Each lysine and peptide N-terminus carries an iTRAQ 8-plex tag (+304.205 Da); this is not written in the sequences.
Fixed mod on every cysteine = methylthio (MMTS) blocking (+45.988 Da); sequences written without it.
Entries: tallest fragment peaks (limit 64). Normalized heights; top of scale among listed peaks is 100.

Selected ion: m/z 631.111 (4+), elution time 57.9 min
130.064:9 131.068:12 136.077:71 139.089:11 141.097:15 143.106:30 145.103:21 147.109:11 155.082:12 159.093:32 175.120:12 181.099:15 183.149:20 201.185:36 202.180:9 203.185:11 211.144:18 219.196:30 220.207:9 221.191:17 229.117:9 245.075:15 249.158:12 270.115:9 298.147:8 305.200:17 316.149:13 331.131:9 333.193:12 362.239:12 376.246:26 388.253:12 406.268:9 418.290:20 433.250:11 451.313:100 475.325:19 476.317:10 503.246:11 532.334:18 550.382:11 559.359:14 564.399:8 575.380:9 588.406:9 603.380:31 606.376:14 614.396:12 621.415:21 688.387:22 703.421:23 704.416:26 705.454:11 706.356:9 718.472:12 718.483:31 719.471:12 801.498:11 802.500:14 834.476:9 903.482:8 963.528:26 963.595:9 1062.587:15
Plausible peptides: {"INAWNSPTLPIYEPGLK": "99%"}
Modifications: only the fixed ones | Explained intensity: 30% | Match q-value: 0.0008 | Protein match: UDP-glucose 6-dehydrogenase (UGDH, O60701) | Taxon: Homo sapiens
Annotated peaks: immonium Y at 136.077, immonium W at 159.093, b1 at 418.290, y1 at 451.313, internal PIYE at 503.246, b2 at 532.334, y2 at 564.399, a3 at 575.380, b3 at 603.380, y3 at 621.415, y4 at 718.472, b5 at 903.482

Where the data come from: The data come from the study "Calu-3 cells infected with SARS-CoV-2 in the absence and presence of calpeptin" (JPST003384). The sample originates from Homo sapiens. Experimental condition: strain: Calu-3; material: cells. Cleaved with trypsin. Instrument | TripleTOF 5600.